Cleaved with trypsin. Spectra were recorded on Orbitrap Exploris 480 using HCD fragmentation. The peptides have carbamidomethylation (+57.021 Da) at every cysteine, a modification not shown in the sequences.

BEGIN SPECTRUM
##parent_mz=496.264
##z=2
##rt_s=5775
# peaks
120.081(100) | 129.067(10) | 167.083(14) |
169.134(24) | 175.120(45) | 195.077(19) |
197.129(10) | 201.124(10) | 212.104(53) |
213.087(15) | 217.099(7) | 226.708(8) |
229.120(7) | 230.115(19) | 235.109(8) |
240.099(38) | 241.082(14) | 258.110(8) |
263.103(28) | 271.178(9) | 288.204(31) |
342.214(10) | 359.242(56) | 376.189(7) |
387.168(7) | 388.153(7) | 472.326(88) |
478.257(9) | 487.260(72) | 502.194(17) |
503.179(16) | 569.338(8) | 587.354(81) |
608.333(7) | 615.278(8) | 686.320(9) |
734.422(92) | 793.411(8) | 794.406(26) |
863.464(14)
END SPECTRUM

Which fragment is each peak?
175.120 y1, 288.204 y2, 359.242 y3, 472.326 y4, 587.354 y5, 734.422 y6, 863.464 y7, 258.110 b2, 271.178 y2-NH3, 342.214 y3-NH3, 569.338 y5-H2O, 240.099 b2-H2O, 241.082 b2-NH3, 387.168 b3-H2O, 388.153 b3-NH3, 502.194 b4-H2O, 503.179 b4-NH3, 615.278 b5-H2O, 686.320 b6-H2O, 230.115 a2, 487.260 precursor-H2O^2, 201.124 DL-CO internal, 229.120 DL internal, 235.109 FD-CO internal, 263.103 FD internal, 376.189 FDL internal, 120.081 F immonium

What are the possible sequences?
QEFDLALR
ID confidence: near certain